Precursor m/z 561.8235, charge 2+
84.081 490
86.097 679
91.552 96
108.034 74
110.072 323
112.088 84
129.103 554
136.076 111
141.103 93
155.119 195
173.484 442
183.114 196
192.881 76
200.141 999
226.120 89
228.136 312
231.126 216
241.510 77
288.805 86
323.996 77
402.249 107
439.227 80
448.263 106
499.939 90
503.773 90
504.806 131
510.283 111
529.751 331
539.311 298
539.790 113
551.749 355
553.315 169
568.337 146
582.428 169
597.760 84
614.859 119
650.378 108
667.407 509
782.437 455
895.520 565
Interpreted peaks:
m/z 402.249: y3 +RQV
m/z 539.311: y4 +H
m/z 667.407: y5 +K
m/z 782.437: y6 +D
m/z 895.520: y7 +L
m/z 448.263: y7 2+
m/z 504.806: y8 2+ +I
m/z 228.136: b2 +NI
m/z 650.378: y5-NH3
m/z 439.227: b4-NH3
m/z 200.141: a2
m/z 553.315: precursor-NH3 2+
m/z 84.081: imm. K-NH3
m/z 86.097: imm. L/I
m/z 110.072: imm. H
m/z 112.088: imm. R-NH3
Leading candidate: NILDKHRQV, 99%
Formula: C48H83N17O14; Mass error: +1.7 ppm; Matched intensity: 58%; Bond coverage: 6 of 8; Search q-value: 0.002; From protein: DNA (cytosine-5)-methyltransferase 1 (DNMT1, P26358); Protein positions: 1568-1576; Species: Homo sapiens; Measured neutral mass: 1121.632 Da

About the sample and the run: The sample was obtained from Homo sapiens. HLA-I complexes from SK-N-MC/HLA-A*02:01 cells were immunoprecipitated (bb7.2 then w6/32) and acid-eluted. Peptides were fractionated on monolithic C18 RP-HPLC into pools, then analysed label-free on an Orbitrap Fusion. Recorded for this sample: run type: fraction series; strain: SK-N-MC expressing HLA-A*02:01; material: cells; health: Ewing sarcoma; treatment: interferon gamma; dose: 100 IU/mL; time: 24 h; extract: HLA class I peptides (bb7.2 immunoprecipitation); fraction: 3. The spectra come from peptides that were not subjected to protease digestion. Instrument: Orbitrap Fusion (fragmentation by HCD).